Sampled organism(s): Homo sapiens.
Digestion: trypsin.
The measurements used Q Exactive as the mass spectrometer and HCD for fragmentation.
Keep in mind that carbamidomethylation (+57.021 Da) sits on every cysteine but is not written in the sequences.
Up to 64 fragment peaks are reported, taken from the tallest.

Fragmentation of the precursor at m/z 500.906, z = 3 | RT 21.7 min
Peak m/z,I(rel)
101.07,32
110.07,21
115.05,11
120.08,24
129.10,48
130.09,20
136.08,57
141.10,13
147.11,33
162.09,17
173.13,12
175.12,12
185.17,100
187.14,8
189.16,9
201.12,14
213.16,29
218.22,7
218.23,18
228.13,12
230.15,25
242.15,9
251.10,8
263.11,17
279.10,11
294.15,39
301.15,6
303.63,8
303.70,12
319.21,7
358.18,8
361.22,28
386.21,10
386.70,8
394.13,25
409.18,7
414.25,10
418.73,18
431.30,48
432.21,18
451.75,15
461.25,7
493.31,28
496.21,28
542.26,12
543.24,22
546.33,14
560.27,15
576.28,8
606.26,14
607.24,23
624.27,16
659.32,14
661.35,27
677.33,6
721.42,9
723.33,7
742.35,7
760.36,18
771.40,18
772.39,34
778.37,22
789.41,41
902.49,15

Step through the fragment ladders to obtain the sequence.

In neutral form, the 3+ precursor at m/z 500.906 has a mass of 1499.696 Da.

y series, read from the C-terminus, beginning at water plus a proton (19.018):
y1 147.11: +128.09 = K
y2 294.15: +147.04 = M(+15.99)
y3 409.18: +115.03 = D
y4 496.21: +87.03 = S
y5 624.27: +128.06 = Q
y6 723.33: +99.06 = V
Delta mass, final y ion to intact peptide (MH+): 777.37 = an unread stretch

b series, N-terminal residue first, counted from a proton (1.007):
b ion 461.25: +460.24 = an unread stretch
b ion 576.28: +115.03 = D
b ion 677.33: +101.05 = T
b ion 778.37: +101.04 = T

From these steps alone: <gap 460.24>DTTVQSDM[+15.9949]K.

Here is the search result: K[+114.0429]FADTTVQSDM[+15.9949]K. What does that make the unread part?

460.24 Da is K[+114.0429]FA, whose residues add up to 460.243.
Whole peptide: calculated 1499.693 Da, measured 1499.696.

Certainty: 99%
Peak identities:
  147.11 y1
  294.15 y2
  409.18 y3
  496.21 y4
  624.27 y5
  723.33 y6
  461.25 b3
  576.28 b4
  677.33 b5
  778.37 b6
  129.10 y1-H2O
  130.09 y1-NH3
  230.15 y2-CH4SO
  432.21 y4-CH4SO
  560.27 y5-CH4SO
  606.26 y5-H2O
  607.24 y5-NH3
  303.63 y5-H2O^2
  659.32 b5-H2O
  760.36 b6-H2O
  101.07 Imm-Q
  120.08 Imm-F